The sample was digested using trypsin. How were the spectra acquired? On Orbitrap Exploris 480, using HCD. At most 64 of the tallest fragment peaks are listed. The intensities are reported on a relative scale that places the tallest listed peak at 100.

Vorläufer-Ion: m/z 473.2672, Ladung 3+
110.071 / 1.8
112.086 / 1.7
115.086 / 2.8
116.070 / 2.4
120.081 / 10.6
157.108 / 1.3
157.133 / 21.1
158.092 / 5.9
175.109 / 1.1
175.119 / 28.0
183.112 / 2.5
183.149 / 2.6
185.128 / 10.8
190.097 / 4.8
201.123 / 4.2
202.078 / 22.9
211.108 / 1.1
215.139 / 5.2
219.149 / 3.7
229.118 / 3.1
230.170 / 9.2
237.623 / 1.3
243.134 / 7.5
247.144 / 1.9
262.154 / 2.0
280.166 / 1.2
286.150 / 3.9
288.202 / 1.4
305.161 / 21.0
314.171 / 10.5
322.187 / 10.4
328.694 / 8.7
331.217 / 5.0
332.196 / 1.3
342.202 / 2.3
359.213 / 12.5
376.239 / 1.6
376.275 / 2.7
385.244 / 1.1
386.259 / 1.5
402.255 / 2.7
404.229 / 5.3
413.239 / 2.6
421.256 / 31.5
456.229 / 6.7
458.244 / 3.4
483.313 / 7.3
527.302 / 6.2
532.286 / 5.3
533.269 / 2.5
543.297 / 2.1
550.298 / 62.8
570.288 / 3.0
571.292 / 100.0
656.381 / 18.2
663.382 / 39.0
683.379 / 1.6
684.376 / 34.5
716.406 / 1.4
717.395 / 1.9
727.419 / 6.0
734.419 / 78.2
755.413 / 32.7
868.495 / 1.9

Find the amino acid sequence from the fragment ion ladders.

The precursor ion at m/z 473.2672 carries charge 3+, so its neutral mass is 1416.780 Da.

y ions in order from the C-terminus, measured from water plus a proton (19.018):
y1 175.119: +156.101 = R
y2 322.187: +147.068 = F
y3 421.256: +99.069 = V
y4 550.298: +129.042 = E
y5 663.382: +113.084 = L/I
y6 734.419: +71.037 = A
Intact peptide (MH+) less the final y ion: 683.37 = an unresolved gap

Series: b; read from: N-terminus; start: a proton (1.007):
b1 359.213: +358.206 = E with the terminal +229.16
b3 571.292: +212.079 = perhaps D + P (order unknown)
b4 684.376: +113.084 = L/I
b5 755.413: +71.037 = A
b6 868.495: +113.082 = L/I

Sequence with mass gaps: [TMT6plex]-E<gap 212.079>LALEVFR. L = Leu or Ile.

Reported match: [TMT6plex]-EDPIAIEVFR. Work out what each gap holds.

212.079 Da is DP, whose residues add up to 212.080.
Peptide mass: 1416.782 Da (calculated).

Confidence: 0.99
Peak identities: y1+ 175.119 | y2+ 322.187 | y3+ 421.256 | y4+ 550.298 | y5+ 663.382 | y5++ 332.196 | y6+ 734.419 | b1+ 359.213 | b3+ 571.292 | b4+ 684.376 | b5+ 755.413 | b6+ 868.495 | y1-H2O+ 157.108 | y1-NH3+ 158.092 | y2-NH3+ 305.161 | y3-NH3+ 404.229 | y4-H2O+ 532.286 | y4-NH3+ 533.269 | y6-H2O+ 716.406 | y6-NH3+ 717.395 | b2-H2O+ 456.229 | a1+ 331.217 | a3+ 543.297 | a4+ 656.381 | a5+ 727.419 | internal IA-CO 157.133 | internal IA 185.128 | internal EV-CO 201.123 | internal EV-H2O 211.108 | internal IE-CO 215.139 | internal VF-CO 219.149 | internal EV 229.118 | internal IE 243.134 | internal VF 247.144 | internal AIE 314.171 | internal IEV 342.202 | internal AIEV 413.239 | immonium R-NH3 112.086 | immonium F 120.081 | whole tag 230.170